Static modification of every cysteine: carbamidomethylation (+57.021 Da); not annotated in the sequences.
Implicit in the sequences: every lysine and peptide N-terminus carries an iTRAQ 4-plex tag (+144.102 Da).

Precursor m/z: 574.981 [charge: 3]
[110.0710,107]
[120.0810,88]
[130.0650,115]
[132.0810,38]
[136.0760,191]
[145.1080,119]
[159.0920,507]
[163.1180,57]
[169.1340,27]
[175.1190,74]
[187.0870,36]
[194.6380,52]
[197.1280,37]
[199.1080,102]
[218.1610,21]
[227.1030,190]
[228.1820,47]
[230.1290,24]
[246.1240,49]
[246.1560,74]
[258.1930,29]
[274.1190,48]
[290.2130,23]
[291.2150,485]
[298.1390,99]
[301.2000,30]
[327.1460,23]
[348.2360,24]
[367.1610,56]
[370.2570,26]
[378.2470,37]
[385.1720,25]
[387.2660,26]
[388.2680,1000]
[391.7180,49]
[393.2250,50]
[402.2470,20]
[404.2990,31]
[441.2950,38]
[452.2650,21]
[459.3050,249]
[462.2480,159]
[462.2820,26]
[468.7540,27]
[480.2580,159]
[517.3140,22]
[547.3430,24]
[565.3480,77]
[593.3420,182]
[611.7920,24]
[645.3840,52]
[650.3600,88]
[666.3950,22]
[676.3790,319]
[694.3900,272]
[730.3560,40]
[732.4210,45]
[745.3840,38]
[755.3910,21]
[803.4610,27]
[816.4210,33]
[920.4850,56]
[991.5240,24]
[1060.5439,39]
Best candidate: TFSLTPEASWAPK
How sure: 0.99
PTMs: only the fixed ones
Chemical formula: C75[13C]6H123N17[15N]2O22
Monoisotopic mass: 1721.9232 Da
Share of listed intensity explained: 76%
Backbone bonds with an ion: 11 of 12
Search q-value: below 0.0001
Source protein: CD109 antigen (Cd109, Q8R422)
Residues: 518-530
Species: Mus musculus
Precursor neutral mass: 1721.921 Da
Residues the ladder does not order: P6-E7
Annotated peaks:
[110.0710,107] (unassigned)
[120.0810,88] (immonium F)
[130.0650,115] (unassigned)
[132.0810,38] (unassigned)
[136.0760,191] (unassigned)
[145.1080,119] (intact tag)
[159.0920,507] (immonium W)
[163.1180,57] (unassigned)
[169.1340,27] (unassigned)
[175.1190,74] (unassigned)
[187.0870,36] (unassigned)
[194.6380,52] (y2++)
[197.1280,37] (unassigned)
[199.1080,102] (int(TP))
[218.1610,21] (a1)
[227.1030,190] (int(PE))
[228.1820,47] (unassigned)
[230.1290,24] (unassigned)
[246.1240,49] (int(SW-CO))
[246.1560,74] (b1)
[258.1930,29] (unassigned)
[274.1190,48] (int(SW))
[290.2130,23] (unassigned)
[291.2150,485] (y1)
[298.1390,99] (int(PEA))
[301.2000,30] (unassigned)
[327.1460,23] (unassigned)
[348.2360,24] (unassigned)
[367.1610,56] (unassigned)
[370.2570,26] (y2-H2O)
[378.2470,37] (unassigned)
[385.1720,25] (int(PEAS))
[387.2660,26] (unassigned)
[388.2680,1000] (y2)
[391.7180,49] (unassigned)
[393.2250,50] (b2)
[402.2470,20] (unassigned)
[404.2990,31] (unassigned)
[441.2950,38] (y3-H2O)
[452.2650,21] (a3)
[459.3050,249] (y3)
[462.2480,159] (b3-H2O)
[462.2820,26] (unassigned)
[468.7540,27] (unassigned)
[480.2580,159] (b3)
[517.3140,22] (unassigned)
[547.3430,24] (unassigned)
[565.3480,77] (a4)
[593.3420,182] (b4)
[611.7920,24] (unassigned)
[645.3840,52] (y4)
[650.3600,88] (unassigned)
[666.3950,22] (a5)
[676.3790,319] (b5-H2O)
[694.3900,272] (b5)
[730.3560,40] (unassigned)
[732.4210,45] (y5)
[745.3840,38] (unassigned)
[755.3910,21] (unassigned)
[803.4610,27] (y6)
[816.4210,33] (unassigned)
[920.4850,56] (b7)
[991.5240,24] (b8)
[1060.5439,39] (b9-H2O)

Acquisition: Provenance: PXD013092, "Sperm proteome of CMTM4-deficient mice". Sample species: Mus musculus. Sample details: material: sperm; itraq mix: Cmtm4 knockout and wild type. The peptides result from digestion with trypsin. Mass spectrometer: Q Exactive.